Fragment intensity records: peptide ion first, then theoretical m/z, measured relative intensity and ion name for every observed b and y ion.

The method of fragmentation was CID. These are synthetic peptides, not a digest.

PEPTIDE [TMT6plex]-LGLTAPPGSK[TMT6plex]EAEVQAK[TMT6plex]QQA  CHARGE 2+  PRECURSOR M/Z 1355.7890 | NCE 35
400.28 4 b2
513.36 11 b3
614.41 22 b4
685.44 34 b5
703.43 7 y4
774.47 7 y5
782.50 5 b6
844.49 1 y11 2+
855.50 2 b13 2+
888.01 1 y12 2+
902.53 10 y6
905.03 5 b14 2+
916.52 10 y13 2+
936.57 3 b8
965.04 7 y14 2+
969.06 9 b15 2+
1001.59 13 y7
1004.58 15 b16 2+
1013.57 100 y15 2+
1023.60 3 b9
1049.09 11 y16 2+
1099.61 8 y17 2+
1130.64 7 y8
1156.15 3 y18 2+
1183.21 23 b17 2+
1184.67 15 y19 2+
1201.67 15 y9
1247.24 25 b18 2+
1311.27 32 b19 2+
1330.72 7 y10
1380.86 3 b10
1509.90 9 b11
1580.94 4 b12
1687.97 5 y11
1709.98 10 b13
1775.01 4 y12
1809.05 10 b14
1832.03 11 y13
1929.08 13 y14
1937.11 9 b15

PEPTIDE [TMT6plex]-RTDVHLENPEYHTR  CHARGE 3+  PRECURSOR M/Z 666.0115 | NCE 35
301.68 21 b3 2+
351.21 5 b4 2+
401.70 11 y6 2+
419.74 42 b5 2+
458.72 11 y7 2+
476.28 32 b6 2+
540.80 79 b7 2+
576.29 32 y4
579.78 11 y9 2+
597.83 89 b8 2+
602.35 79 b3
648.31 100 y10 2+
697.84 21 y11 2+
701.41 26 b4
705.33 5 y5
710.87 32 b10 2+
792.40 16 b11 2+
802.38 53 y6
838.47 11 b5
860.93 5 b12 2+
911.46 11 b13 2+
916.43 32 y7
1045.47 16 y8
1158.55 11 y9
1394.68 11 y11

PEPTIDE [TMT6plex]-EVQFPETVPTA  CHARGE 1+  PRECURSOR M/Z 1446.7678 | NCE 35
458.28 4 b2
586.34 18 b3
714.37 2 y7
733.41 41 b4
830.46 2 b5
861.44 1 y8
959.50 13 b6
1060.55 39 b7
1159.62 100 b8
1256.67 1 b9
1357.72 6 b10

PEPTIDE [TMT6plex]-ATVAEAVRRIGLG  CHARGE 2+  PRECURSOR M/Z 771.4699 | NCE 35
301.21 24 b1
336.22 2 y6 2+
359.23 3 y4
402.26 23 b2
421.27 3 y8 2+
485.79 12 y9 2+
501.32 27 b3
514.31 14 b8 2+
515.33 43 y5
521.31 5 y10 2+
570.85 11 y11 2+
572.36 34 b4
592.36 22 b9 2+
621.37 17 y12 2+
648.90 12 b10 2+
671.43 18 y6
677.41 77 b11 2+
701.40 83 b5
733.95 100 b12 2+
772.44 2 b6
841.54 56 y8
871.51 20 b7
970.58 12 y9
1027.61 24 b8
1041.62 17 y10
1140.68 5 y11
1183.71 2 b9
1241.73 8 y12
1296.79 2 b10
1353.82 2 b11

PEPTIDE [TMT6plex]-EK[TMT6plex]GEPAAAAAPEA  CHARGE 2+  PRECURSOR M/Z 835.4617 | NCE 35
316.15 9 y3
387.19 2 y4
535.82 4 b6 2+
571.33 10 b7 2+
606.85 23 b8 2+
642.37 30 b9 2+
677.89 100 b10 2+
726.42 1 b11 2+
768.39 2 y9
790.94 14 b12 2+
902.53 6 b4
1070.62 2 b6
1141.66 3 b7
1212.70 3 b8
1283.74 6 b9
1354.77 21 b10

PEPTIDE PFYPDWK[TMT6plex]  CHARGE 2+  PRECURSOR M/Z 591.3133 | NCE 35
245.13 31 b2
376.28 11 y1
387.72 9 y4 2+
408.19 35 b3
469.25 28 y5 2+
505.24 2 b4
542.79 2 y6 2+
562.36 20 y2
620.27 7 b5
677.38 5 y3
774.43 100 y4
806.35 3 b6
937.50 15 y5